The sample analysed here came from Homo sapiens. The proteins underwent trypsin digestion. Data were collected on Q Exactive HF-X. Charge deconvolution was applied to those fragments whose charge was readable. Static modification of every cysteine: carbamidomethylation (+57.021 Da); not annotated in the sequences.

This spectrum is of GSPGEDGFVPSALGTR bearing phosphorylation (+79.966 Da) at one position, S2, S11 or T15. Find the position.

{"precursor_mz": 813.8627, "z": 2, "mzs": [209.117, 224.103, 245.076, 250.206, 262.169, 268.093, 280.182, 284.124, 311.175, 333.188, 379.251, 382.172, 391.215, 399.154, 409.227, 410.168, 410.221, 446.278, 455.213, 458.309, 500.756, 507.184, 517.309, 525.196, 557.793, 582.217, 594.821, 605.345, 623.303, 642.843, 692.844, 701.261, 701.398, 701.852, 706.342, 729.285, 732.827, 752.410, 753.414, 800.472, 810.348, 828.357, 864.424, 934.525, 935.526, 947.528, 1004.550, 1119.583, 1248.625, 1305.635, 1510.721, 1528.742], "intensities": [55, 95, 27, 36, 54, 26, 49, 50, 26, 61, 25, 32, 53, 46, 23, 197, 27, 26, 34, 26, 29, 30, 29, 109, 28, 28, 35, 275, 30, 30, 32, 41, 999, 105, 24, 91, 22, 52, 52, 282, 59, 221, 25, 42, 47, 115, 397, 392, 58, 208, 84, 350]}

For y7 at 701.398, y10 at 1004.550 and y11 at 1119.583, S2 gives a match and placement on S11 gives none. A modification at S2 accounts for y7 at 701.398, y10 at 1004.550 and y11 at 1119.583, whereas one at T15 does not. The modification is located at S2, i.e. GS[Phospho]PGEDGFVPSALGTR.

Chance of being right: 0.99
Peaks accounted for:
b3-H3PO4: 224.103
internal-ED: 245.076
internal-PGE: 284.124
y3: 333.188
internal-PGED: 399.154
b5-H3PO4: 410.168
y4: 446.278
y5: 517.309
b6-H3PO4: 525.196
b7-H3PO4: 582.217
y14-H2O^2: 692.844
y7: 701.398
y14^2: 701.852
b8-H3PO4: 729.285
y8: 800.472
b9-H3PO4: 828.357
y9: 947.528
y10: 1004.550
y11: 1119.583
y12: 1248.625
y13: 1305.635